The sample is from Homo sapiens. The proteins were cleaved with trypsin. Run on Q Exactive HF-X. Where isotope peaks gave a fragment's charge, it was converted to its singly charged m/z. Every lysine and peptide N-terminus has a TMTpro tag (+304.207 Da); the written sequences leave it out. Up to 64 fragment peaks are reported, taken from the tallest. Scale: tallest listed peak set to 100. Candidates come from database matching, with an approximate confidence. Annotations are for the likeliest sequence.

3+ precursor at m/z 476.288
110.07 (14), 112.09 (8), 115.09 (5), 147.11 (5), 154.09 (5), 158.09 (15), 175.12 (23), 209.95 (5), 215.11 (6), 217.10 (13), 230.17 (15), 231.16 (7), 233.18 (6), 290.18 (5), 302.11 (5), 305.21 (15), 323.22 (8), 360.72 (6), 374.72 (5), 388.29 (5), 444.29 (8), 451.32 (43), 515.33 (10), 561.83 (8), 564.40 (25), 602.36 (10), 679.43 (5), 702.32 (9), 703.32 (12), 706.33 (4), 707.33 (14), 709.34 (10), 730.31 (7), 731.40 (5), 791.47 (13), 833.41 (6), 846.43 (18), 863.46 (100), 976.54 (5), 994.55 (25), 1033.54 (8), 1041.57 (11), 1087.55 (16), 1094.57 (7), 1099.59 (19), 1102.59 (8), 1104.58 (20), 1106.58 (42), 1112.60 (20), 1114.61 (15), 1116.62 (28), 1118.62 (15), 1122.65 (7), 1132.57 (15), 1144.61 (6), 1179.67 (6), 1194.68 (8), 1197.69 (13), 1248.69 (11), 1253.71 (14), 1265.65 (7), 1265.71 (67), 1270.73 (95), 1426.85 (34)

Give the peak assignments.
451.32 y1 +K
564.40 y2 +L
679.43 y3 +D
231.16 b1++ +R
374.72 b4++ +ASE
863.46 b5 +D
976.54 b6 +L
515.33 b2-NH3
602.36 b3-NH3
731.40 b4-NH3
846.43 b5-NH3
1426.85 precursor
112.09 imm(R-NH3)
305.21 whole tag

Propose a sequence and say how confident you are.
1. RASEDLK, probability 95%